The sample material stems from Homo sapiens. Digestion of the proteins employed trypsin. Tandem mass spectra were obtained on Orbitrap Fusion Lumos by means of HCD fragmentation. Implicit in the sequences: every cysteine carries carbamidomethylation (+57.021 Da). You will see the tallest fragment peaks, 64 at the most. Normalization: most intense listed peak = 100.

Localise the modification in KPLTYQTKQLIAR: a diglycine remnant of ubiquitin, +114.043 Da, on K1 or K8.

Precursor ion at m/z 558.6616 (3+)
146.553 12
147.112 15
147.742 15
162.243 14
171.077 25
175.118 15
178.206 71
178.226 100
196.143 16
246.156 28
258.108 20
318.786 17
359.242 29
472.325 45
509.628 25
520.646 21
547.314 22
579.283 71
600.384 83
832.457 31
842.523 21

Placement on K8 fits b7 at 832.457 and y6 at 842.523; placement on K1 does not. The modification is assigned to K8: KPLTYQTK[+114.0429]QLIAR.

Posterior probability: 0.99
Peak annotations: 175.118 is y1, 246.156 is y2, 359.242 is y3, 472.325 is y4, 600.384 is y5, 832.457 is b7, 842.523 is y6